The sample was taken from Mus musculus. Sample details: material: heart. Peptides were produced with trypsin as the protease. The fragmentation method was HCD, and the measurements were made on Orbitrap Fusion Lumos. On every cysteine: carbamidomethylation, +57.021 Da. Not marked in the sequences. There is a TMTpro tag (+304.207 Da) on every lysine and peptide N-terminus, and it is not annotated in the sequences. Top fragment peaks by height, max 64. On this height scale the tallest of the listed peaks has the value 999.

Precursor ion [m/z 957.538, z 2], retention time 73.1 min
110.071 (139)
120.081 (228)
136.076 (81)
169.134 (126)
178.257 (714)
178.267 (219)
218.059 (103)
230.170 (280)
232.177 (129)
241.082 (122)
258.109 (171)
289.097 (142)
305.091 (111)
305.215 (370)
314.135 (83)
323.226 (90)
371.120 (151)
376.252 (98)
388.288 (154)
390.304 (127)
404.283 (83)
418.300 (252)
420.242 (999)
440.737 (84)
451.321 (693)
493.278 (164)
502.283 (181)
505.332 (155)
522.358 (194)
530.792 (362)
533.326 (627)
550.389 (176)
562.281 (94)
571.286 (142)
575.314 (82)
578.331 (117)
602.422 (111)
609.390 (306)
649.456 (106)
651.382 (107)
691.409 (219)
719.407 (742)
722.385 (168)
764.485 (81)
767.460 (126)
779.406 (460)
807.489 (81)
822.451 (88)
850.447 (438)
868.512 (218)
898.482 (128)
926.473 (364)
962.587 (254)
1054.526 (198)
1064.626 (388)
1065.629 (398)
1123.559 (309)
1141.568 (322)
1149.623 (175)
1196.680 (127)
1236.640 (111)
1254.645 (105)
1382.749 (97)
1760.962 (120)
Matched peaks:
- intact tag, 305.22
- b1, 420.24
- y1, 451.32
- a2, 505.33
- y2, 522.36
- b2, 533.33
- y3, 609.39
- a3, 691.41
- b3, 719.41
- y5, 767.46
- a4, 822.45
- b4, 850.45
- y6, 868.51
- y8, 1064.63
- y8 iso1, 1065.63
Ranked matches:
1. DIWMPVTSASAK, 0.99
Molecular formula: C74[13C]14H142N16[15N]4O24S | Explained intensity: 41% | Backbone bonds with an ion: 9 of 11 | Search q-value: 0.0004 | Source protein: Titin (Ttn, A2ASS6) | Position in protein: 18746-18757 | Species: Mus musculus | Measured neutral mass: 1913.061 Da | Order taken from the database: P5-V6, S8-A9